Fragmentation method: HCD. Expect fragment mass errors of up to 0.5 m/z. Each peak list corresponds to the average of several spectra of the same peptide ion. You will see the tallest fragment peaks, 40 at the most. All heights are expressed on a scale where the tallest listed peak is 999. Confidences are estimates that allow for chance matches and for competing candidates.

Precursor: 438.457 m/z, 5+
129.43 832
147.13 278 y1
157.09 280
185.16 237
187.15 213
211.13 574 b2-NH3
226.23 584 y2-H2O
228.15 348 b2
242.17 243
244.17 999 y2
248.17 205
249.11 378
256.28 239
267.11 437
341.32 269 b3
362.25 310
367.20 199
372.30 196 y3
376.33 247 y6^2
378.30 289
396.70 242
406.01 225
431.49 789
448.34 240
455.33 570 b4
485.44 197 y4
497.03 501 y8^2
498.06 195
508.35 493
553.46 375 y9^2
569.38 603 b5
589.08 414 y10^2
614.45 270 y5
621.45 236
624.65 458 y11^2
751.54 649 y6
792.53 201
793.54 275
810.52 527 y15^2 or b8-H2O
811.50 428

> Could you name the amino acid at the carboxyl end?
Lysine (K).

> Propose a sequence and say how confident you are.
ARLNNTGTLAALLQHELKPK - 99%

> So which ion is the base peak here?
The m/z 244.17 peak is y2, meaning the last 2 residues (PK), charge 1+.

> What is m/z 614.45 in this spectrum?
m/z 614.45 = y5; the last 5 residues (ELKPK), charge 1+.

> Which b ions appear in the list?
b2, b3, b4 and b5.